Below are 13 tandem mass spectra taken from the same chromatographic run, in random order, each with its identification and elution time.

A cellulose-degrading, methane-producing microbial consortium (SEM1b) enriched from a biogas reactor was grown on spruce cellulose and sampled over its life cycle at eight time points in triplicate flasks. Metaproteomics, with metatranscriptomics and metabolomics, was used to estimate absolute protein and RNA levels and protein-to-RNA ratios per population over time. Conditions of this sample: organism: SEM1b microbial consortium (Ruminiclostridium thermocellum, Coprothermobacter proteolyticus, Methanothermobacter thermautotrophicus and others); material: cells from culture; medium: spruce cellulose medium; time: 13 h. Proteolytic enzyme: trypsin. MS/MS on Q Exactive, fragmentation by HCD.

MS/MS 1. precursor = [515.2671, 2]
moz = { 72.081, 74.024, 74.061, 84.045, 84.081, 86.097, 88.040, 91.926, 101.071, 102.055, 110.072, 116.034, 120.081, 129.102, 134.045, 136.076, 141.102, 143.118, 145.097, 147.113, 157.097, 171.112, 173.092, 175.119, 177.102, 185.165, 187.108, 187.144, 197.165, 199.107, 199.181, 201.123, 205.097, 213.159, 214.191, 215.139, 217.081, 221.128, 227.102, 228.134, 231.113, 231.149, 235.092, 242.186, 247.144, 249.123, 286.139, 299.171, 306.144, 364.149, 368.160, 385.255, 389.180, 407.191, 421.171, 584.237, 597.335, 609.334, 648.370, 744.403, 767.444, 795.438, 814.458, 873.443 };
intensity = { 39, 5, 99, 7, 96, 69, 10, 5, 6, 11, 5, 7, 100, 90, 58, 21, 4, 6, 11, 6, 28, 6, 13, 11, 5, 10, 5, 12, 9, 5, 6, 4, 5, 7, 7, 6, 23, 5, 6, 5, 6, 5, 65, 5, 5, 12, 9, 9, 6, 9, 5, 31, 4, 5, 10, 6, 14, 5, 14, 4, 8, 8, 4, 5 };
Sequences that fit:
#1 GVEFPDPIR | good, 90%
Fragment ions:
imm. V	72.08
imm. E-H2O	84.05
imm. L/I	86.10
imm. D	88.04
imm. E	102.06
imm. F	120.08
a2	129.10
b2	157.10
y1	175.12
b3	286.14
y5++	299.17
y3	385.26
y5	597.34
y6	744.40
y7	873.44
tR = 26.5 min

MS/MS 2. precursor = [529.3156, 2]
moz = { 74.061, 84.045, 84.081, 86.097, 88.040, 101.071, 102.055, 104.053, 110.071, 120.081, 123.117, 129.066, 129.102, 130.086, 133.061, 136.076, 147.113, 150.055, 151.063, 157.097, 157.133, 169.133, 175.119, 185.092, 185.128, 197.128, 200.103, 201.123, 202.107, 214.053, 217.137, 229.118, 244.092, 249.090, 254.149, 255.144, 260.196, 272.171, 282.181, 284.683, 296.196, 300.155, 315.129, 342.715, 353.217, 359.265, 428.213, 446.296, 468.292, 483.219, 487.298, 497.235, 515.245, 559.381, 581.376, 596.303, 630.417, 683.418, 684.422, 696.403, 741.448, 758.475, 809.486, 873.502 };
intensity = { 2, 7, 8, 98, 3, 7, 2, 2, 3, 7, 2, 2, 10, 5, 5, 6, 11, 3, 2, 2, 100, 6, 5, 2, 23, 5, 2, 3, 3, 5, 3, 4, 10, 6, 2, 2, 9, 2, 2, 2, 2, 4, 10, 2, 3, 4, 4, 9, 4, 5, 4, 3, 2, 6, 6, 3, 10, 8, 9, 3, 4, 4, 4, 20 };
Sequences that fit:
#1 AIDQALSVLK | firm, 99%
Fragment ions:
imm. Q-NH3	84.05
imm. K-NH3	84.08
imm. L/I	86.10
imm. D	88.04
imm. Q	101.07
y1-H2O	129.10
y1-NH3	130.09
y1	147.11
a2	157.13
b2	185.13
QA internal	200.10
LS internal	201.12
ID internal	229.12
DQ internal	244.09
y2	260.20
b3	300.16
DQA internal	315.13
y3	359.27
b4	428.21
y4	446.30
y5	559.38
y6	630.42
y7-NH3	741.45
y7	758.48
y8	873.50
Probable co-eluting peptide: TM(ox)IDLPVPR (2+, m/z 529.29): y1 175.12, b2 249.09, y2 272.17, y4 468.29, y5 581.38, y6 696.40, y7 809.49
tR = 26.1 min

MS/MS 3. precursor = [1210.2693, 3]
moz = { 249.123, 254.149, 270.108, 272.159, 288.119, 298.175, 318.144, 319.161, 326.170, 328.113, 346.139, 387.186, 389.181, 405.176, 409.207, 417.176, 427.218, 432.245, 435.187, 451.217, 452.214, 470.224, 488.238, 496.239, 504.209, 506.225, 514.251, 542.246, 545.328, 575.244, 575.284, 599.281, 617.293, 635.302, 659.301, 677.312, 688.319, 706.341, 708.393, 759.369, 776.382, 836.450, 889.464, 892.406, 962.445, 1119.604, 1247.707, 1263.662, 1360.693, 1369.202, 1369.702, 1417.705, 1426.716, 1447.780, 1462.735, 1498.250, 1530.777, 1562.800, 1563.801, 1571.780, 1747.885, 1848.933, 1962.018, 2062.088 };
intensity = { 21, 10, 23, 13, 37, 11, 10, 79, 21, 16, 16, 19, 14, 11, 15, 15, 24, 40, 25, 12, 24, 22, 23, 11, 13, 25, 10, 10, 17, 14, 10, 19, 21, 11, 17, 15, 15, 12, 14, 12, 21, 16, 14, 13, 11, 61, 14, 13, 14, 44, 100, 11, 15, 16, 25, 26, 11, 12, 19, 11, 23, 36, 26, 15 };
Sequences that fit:
#1 SIADTFAADPDITSYVITGQDAEKPSVQYIIDGK | firm, 99%
Fragment ions:
TF internal	249.12
b3-H2O	254.15
ADT-H2O internal	270.11
b3	272.16
ADT internal	288.12
y3	319.16
PDI internal	326.17
DPD internal	328.11
b4	387.19
FAAD internal	405.18
PDIT internal	427.22
y4	432.25
ADTF internal	435.19
TSYV internal	451.22
b5-H2O	470.22
b5	488.24
PDITS internal	514.25
y5	545.33
PSVQY internal	575.28
b6-H2O	617.29
b6	635.30
PDITSY internal	677.31
b7	706.34
y6	708.39
b8-H2O	759.37
y7	836.45
b9	892.41
y10	1119.60
y11	1247.71
y25-NH3++	1360.69
y25++	1369.20
y25++ isotope	1369.70
y26-H2O++	1417.71
y26++	1426.72
y13	1447.78
y14	1562.80
y14 isotope	1563.80
y16	1747.89
y17	1848.93
y18	1962.02
tR = 50.3 min

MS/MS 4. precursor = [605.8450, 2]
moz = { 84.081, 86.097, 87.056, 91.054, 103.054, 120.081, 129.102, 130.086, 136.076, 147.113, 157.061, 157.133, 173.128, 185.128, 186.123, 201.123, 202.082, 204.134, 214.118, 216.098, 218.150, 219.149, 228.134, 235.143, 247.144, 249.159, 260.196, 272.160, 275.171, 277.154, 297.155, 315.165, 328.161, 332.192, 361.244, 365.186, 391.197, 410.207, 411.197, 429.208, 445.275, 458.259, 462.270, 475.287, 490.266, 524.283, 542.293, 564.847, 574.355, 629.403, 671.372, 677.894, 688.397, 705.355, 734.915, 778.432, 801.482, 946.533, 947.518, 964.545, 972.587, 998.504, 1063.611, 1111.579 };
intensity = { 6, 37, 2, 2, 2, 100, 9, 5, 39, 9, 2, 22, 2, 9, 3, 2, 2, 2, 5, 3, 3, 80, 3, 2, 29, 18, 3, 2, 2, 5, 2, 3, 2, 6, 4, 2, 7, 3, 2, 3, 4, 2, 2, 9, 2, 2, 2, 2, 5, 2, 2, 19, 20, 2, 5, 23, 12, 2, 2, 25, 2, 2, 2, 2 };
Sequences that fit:
#1 FVYINVNTLK | firm, 99%
Fragment ions:
imm. K-NH3	84.08
imm. L/I	86.10
imm. N	87.06
imm. F	120.08
y1-H2O	129.10
y1-NH3	130.09
imm. Y	136.08
y1	147.11
NV-CO internal	186.12
NV internal	214.12
NT internal	216.10
a2	219.15
IN internal	228.13
b2	247.14
YI-CO internal	249.16
y2	260.20
YI internal	277.15
VNT-H2O internal	297.16
VNT internal	315.17
NVN internal	328.16
y3	361.24
YIN internal	391.20
b3	410.21
NVNT internal	429.21
y4-NH3	458.26
y4	475.29
VYIN internal	490.27
y5	574.36
y6-NH3	671.37
y6	688.40
y7	801.48
y8-H2O	946.53
y8-NH3	947.52
y8	964.55
y9	1063.61
tR = 29.3 min

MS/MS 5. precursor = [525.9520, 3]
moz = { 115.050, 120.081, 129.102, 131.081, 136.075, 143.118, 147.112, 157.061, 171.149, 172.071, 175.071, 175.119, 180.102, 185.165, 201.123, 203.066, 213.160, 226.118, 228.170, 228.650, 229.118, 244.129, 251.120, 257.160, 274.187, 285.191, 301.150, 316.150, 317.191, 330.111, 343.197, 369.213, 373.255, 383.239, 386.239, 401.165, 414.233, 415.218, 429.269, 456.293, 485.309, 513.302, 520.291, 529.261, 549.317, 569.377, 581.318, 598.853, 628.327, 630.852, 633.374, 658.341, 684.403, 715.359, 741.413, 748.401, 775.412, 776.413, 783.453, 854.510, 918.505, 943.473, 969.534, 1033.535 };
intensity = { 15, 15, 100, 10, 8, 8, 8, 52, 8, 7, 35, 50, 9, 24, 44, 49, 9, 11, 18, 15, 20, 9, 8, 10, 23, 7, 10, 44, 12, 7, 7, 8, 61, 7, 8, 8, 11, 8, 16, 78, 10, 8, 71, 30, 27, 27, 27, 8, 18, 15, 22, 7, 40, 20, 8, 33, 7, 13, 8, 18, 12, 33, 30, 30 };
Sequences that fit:
#1 SDIVKDGIDIM(ox)VVR | firm, 99%
Fragment ions:
a2	175.07
y1	175.12
IV-CO internal	185.17
DI-CO internal	201.12
b2	203.07
IV internal	213.16
VK internal	228.17
DI internal	229.12
KD internal	244.13
y2-NH3	257.16
y2	274.19
y5-CH4SO++	285.19
KDG internal	301.15
b3	316.15
y5++	317.19
VKD internal	343.20
y3	373.26
DGID internal	401.17
KDGI internal	414.23
b4	415.22
y4-CH4SO	456.29
y4	520.29
y10-CH4SO++	549.32
y5-CH4SO	569.38
y10++	581.32
y11-CH4SO++	598.85
y11++	630.85
y5	633.37
b6	658.34
y6-CH4SO	684.40
b7	715.36
y6	748.40
y8-CH4SO	854.51
y8	918.51
b9	943.47
y9-CH4SO	969.53
y9	1033.54
tR = 23.9 min

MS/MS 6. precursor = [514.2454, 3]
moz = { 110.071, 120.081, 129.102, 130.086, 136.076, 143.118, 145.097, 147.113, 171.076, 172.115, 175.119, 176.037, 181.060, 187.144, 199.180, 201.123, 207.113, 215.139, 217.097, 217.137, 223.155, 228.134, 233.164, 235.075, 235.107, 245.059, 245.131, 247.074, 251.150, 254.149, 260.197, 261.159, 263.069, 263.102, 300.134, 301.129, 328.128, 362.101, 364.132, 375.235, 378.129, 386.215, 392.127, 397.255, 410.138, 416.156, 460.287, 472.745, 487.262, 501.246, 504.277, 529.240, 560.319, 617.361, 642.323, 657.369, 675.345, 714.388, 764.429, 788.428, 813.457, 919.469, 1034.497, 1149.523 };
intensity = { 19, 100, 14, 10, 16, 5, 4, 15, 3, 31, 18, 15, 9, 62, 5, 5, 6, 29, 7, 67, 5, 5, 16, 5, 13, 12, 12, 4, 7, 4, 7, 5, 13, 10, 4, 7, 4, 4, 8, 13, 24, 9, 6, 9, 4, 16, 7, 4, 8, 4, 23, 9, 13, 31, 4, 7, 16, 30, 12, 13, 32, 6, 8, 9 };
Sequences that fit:
#1 MLFDDMLDYHIK | firm, 99%
Fragment ions:
imm. H	110.07
imm. F	120.08
y1-H2O	129.10
y1-NH3	130.09
imm. Y	136.08
y1	147.11
a2	217.14
b2	245.13
y2	260.20
DDM internal	362.10
FDD internal	378.13
y3	397.26
DYH internal	416.16
LDYH internal	529.24
y4	560.32
y5	675.35
y6	788.43
y7	919.47
y8	1034.50
y9	1149.52
tR = 41.2 min

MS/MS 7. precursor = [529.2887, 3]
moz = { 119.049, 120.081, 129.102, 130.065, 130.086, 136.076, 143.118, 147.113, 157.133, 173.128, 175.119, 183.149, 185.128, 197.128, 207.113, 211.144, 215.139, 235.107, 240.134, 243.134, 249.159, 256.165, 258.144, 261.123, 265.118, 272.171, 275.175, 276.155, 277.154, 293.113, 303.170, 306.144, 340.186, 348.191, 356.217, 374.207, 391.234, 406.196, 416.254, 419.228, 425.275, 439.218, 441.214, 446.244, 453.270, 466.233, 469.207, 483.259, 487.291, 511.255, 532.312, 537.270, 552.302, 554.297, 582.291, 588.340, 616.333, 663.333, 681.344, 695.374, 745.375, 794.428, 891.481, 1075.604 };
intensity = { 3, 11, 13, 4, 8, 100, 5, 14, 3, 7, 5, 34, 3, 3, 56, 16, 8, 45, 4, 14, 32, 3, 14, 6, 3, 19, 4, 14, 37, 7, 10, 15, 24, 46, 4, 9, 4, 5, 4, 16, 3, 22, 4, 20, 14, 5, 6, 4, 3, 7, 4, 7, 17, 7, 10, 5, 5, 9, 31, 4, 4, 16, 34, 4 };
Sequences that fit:
#1 AYLYALPIELYEK | firm, 99%
Fragment ions:
y1-H2O	129.10
y1-NH3	130.09
imm. Y	136.08
y1	147.11
AL-CO internal	157.13
LP-CO internal	183.15
AL internal	185.13
a2	207.11
LP internal	211.14
IE-CO internal	215.14
b2	235.11
IE internal	243.13
YL-CO internal	249.16
y2-H2O	258.14
YE-CO internal	265.12
y2	276.16
YL internal	277.15
YE internal	293.11
PIE internal	340.19
b3	348.19
IEL internal	356.22
ELY internal	406.20
y3	439.22
y7++	446.24
LPIE internal	453.27
a4	483.26
b4	511.26
y4	552.30
a5	554.30
b5	582.29
PIELY internal	616.33
y5-H2O	663.33
y5	681.34
b6	695.37
PIELYE internal	745.38
y6	794.43
y7	891.48
y9	1075.60
tR = 47.4 min

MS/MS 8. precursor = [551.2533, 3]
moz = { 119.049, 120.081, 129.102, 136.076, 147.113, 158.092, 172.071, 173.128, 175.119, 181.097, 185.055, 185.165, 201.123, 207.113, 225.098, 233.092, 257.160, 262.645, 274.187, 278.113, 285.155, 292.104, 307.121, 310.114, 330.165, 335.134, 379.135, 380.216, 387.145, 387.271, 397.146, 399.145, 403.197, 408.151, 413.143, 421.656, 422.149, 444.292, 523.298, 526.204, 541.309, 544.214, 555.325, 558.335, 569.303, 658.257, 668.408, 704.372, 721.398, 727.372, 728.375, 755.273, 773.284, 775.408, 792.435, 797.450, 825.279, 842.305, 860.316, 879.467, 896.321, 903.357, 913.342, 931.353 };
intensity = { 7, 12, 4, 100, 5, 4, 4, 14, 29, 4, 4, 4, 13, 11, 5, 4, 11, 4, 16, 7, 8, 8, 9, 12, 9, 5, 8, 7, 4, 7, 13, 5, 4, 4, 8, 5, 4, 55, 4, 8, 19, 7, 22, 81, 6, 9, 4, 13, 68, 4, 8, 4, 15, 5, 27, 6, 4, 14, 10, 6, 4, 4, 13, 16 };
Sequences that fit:
#1 GDHSFNDSAYNGLVR | firm, 99%
Fragment ions:
imm. F	120.08
imm. Y	136.08
y1-NH3	158.09
NG internal	172.07
y1	175.12
HS internal	225.10
y2-NH3	257.16
y2	274.19
YN internal	278.11
NGL internal	285.16
b3-H2O	292.10
b3	310.11
YNG internal	335.13
b4-H2O	379.14
b7++	387.15
y3	387.27
b4	397.15
b8-H2O++	421.66
b8-NH3++	422.15
y4	444.29
b5-H2O	526.20
y5-NH3	541.31
b5	544.21
y5	558.34
b6	658.26
y6-NH3	704.37
y6	721.40
b7-H2O	755.27
b7	773.28
y7-NH3	775.41
y7	792.44
b8-H2O	842.31
b8	860.32
y8	879.47
a9	903.36
b9-H2O	913.34
b9	931.35
tR = 16.8 min

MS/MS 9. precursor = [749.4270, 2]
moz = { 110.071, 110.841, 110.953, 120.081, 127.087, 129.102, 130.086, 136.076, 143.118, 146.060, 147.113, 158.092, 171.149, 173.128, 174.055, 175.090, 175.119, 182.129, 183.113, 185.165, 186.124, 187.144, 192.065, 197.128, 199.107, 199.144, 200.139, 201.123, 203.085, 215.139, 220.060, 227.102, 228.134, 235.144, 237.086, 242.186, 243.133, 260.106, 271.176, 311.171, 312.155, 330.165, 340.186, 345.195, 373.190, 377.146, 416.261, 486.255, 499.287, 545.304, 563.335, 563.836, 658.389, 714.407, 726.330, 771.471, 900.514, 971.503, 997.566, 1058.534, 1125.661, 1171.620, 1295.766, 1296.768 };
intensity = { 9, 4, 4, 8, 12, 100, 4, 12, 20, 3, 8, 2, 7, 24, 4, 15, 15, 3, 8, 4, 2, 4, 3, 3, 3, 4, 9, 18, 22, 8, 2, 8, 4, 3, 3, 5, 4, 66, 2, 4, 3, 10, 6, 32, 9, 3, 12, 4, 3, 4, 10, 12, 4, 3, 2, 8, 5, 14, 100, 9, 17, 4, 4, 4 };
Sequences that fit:
#1 AMGIKPEIIEGAIR | firm, 99%
Fragment ions:
y1-NH3	158.09
a2	175.09
y1	175.12
PE-CO internal	199.11
b2	203.09
EI-CO internal	215.14
PE internal	227.10
IK internal	242.19
EI internal	243.13
b3	260.11
y2-NH3	271.18
PEI internal	340.19
a4	345.20
b4	373.19
y4	416.26
y9++	499.29
y5	545.30
y10++	563.34
y10++ isotope	563.84
y6	658.39
y7	771.47
y8	900.51
y9	997.57
y10	1125.66
y12	1295.77
y12 isotope	1296.77
tR = 24.8 min

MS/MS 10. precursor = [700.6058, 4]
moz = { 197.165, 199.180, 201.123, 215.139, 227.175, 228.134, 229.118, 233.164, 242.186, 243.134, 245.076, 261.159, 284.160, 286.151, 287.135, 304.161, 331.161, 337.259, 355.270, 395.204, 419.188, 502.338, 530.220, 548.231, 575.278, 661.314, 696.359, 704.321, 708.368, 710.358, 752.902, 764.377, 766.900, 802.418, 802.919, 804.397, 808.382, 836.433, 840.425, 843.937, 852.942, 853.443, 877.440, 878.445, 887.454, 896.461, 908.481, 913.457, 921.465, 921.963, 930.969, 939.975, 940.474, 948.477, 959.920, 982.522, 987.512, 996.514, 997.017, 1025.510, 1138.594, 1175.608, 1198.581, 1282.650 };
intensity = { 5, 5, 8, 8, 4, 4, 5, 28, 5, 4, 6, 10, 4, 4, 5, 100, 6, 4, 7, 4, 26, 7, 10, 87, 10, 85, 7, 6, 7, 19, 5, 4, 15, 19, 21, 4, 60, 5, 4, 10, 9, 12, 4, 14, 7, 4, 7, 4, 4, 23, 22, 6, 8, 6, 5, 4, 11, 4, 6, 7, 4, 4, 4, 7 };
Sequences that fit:
#1 KLLFTC(cam)DFLGSHLATSSLFIEDER | firm, 99%
Fragment ions:
LL-CO internal	199.18
SL internal	201.12
IE-CO internal	215.14
LL internal	227.18
LF-CO internal	233.16
b2	242.19
IE internal	243.13
ED internal	245.08
LF internal	261.16
y2-H2O	286.15
y2-NH3	287.14
y2	304.16
y5++	331.16
b3-H2O	337.26
b3	355.27
LGSH internal	395.20
y3	419.19
b4	502.34
y4-H2O	530.22
y4	548.23
y5	661.31
b12++	710.36
b13++	766.90
b14++	802.42
b14++ isotope	802.92
y6	808.38
b15-H2O++	843.94
b15++	852.94
b15++ isotope	853.44
b7	878.45
b16-H2O++	887.45
b16++	896.46
y7	921.47
b17-H2O++	930.97
b17++	939.98
b17++ isotope	940.47
b18-H2O++	987.51
b18++	996.51
b18++ isotope	997.02
b8	1025.51
b9	1138.59
b11	1282.65
tR = 44.7 min

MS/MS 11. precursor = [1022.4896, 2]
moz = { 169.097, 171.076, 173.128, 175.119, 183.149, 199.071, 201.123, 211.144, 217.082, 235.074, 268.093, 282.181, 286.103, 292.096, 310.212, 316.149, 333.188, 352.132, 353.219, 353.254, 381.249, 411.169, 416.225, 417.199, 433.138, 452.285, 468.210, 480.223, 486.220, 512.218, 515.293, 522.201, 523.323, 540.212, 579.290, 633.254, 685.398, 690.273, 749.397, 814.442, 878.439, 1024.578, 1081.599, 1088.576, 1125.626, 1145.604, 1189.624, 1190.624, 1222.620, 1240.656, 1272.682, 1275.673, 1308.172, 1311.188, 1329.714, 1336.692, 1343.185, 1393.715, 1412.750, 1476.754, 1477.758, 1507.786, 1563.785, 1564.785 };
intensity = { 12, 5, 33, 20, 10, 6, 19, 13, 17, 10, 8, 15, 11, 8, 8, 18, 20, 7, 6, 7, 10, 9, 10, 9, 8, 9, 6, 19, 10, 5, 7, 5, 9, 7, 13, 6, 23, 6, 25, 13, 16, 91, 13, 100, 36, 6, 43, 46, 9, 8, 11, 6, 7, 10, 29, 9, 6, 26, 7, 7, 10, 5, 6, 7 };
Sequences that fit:
#1 SIDTSM(ox)GFTPLEGLVM(ox)GTR | firm, 99%
Fragment ions:
a2	173.13
y1	175.12
PL-CO internal	183.15
DT-H2O internal	199.07
b2	201.12
PL internal	211.14
DT internal	217.08
SM(ox) internal	235.07
SM(ox)G internal	292.10
b3	316.15
y3	333.19
M(ox)GF internal	352.13
y4-CH4SO	416.23
b4	417.20
y4	480.22
b5-H2O	486.22
y5-CH4SO	515.29
y5	579.29
b6-H2O	633.25
y7-CH4SO	685.40
b7-H2O	690.27
y7	749.40
y8-CH4SO	814.44
y8	878.44
y10-CH4SO	1024.58
y10	1088.58
y11-CH4SO	1125.63
y11	1189.62
y11 isotope	1190.62
y13-CH4SO	1329.71
y12	1336.69
y13	1393.72
y14-CH4SO	1476.75
y14-CH4SO isotope	1477.76
y15-CH4SO	1563.79
y15-CH4SO isotope	1564.79
tR = 43.6 min

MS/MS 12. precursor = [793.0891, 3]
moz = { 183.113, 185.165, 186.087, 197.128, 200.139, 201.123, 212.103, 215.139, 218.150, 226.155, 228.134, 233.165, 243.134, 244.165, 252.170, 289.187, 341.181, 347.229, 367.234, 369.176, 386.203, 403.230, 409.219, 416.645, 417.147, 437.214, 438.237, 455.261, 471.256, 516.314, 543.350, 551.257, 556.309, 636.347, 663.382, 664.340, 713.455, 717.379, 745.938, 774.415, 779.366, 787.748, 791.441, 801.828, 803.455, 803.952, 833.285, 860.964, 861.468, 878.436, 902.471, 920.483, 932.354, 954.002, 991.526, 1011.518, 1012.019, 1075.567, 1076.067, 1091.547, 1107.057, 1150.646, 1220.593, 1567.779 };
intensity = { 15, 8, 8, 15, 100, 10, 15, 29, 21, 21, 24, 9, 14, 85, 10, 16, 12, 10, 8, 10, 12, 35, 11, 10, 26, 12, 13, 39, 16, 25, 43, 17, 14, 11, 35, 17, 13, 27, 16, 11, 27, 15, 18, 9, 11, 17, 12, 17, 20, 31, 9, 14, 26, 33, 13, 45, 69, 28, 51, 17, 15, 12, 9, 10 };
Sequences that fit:
#1 NIKDWDDLARPGVEVITPNPK | firm, 99%
Fragment ions:
a2	200.14
y2-H2O	226.16
b2	228.13
y2	244.17
y3-NH3	341.18
y4-NH3	438.24
y4	455.26
b4	471.26
y5	556.31
y19+++	717.38
y14++	745.94
y15++	803.46
y15++ isotope	803.95
y16++	860.96
y16++ isotope	861.47
b16-H2O++	902.47
y17++	954.00
y18++	1011.52
y18++ isotope	1012.02
y19++	1075.57
y19++ isotope	1076.07
y11	1150.65
tR = 28.9 min

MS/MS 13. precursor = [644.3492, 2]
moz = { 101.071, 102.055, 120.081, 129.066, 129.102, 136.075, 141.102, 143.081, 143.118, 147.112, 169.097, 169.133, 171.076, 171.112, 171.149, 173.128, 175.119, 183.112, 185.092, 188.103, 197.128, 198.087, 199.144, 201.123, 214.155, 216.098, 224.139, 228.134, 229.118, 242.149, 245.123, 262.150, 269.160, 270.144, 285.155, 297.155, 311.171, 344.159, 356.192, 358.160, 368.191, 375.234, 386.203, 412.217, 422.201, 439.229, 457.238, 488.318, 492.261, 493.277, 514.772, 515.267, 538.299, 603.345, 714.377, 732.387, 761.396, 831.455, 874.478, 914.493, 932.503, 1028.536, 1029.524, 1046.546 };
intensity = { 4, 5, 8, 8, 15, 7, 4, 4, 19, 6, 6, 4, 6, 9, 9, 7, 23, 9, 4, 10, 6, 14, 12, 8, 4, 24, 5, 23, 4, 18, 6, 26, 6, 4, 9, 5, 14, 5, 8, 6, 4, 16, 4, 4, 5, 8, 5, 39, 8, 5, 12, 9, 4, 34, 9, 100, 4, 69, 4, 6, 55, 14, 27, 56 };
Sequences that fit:
#1 AGINTVEDLISR | firm, 99%
Fragment ions:
a2	101.07
imm. E	102.06
b2	129.07
GI-CO internal	143.12
GI internal	171.11
TV-CO internal	173.13
y1	175.12
TV-H2O internal	183.11
NT-CO internal	188.10
NT-H2O internal	198.09
TV internal	201.12
a3	214.16
NT internal	216.10
b3-H2O	224.14
IN internal	228.13
VE internal	229.12
b3	242.15
y2-NH3	245.12
y2	262.15
GIN internal	285.16
b4	356.19
EDL internal	358.16
y3	375.23
GINT internal	386.20
b5-H2O	439.23
b5	457.24
y4	488.32
y9-H2O++	514.77
y9-NH3++	515.27
b6-H2O	538.30
y5	603.35
y6-H2O	714.38
y6	732.39
y7	831.46
y8-H2O	914.49
y8	932.50
y9-H2O	1028.54
y9-NH3	1029.52
y9	1046.55
tR = 32.6 min